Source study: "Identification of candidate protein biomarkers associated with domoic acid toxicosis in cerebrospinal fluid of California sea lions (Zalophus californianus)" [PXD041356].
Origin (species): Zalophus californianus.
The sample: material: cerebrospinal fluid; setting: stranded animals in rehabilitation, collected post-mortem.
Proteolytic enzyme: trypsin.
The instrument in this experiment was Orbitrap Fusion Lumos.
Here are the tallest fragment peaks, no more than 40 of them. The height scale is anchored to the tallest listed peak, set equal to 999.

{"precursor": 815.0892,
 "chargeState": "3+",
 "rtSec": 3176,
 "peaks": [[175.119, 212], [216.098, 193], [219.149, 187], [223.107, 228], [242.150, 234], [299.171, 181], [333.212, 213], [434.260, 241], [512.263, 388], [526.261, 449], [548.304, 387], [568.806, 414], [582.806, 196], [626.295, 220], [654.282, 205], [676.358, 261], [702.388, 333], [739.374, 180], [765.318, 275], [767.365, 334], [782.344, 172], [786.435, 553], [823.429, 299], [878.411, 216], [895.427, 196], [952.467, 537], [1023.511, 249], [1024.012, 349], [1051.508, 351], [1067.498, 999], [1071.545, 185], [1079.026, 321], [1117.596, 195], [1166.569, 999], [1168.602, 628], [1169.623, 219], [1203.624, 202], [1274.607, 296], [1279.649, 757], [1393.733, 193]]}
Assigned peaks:
333.212,y3 +SVK
434.260,y4 +T
548.304,y5 +N
676.358,y6 +Q
823.429,y7 +F
952.467,y8 +E
1067.498,y9 +D
1166.569,y10 +V
1279.649,y11 +I
1023.511,y18(2+)
1051.508,b10
526.261,b10(2+)
582.806,b11(2+) +I
1079.026,y19-17(2+)
216.098,int NT
242.150,int IQ
299.171,int GIQ
1024.012,y18(2+)+i
Proposed sequence: VGIQTDDKGHIIVDEFQNTSVK 99%
Modifications: none | Elemental formula: C106H171N29O37 | Calculated mass: 2442.2391 Da | Precursor error: +2.7 ppm | Intensity explained: 54% | Cleavages seen: 11 of 21 | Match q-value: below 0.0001 | Observed mass: 2442.246 Da | Residues the ladder does not order: V1-Q4, T5-H10, S20-K22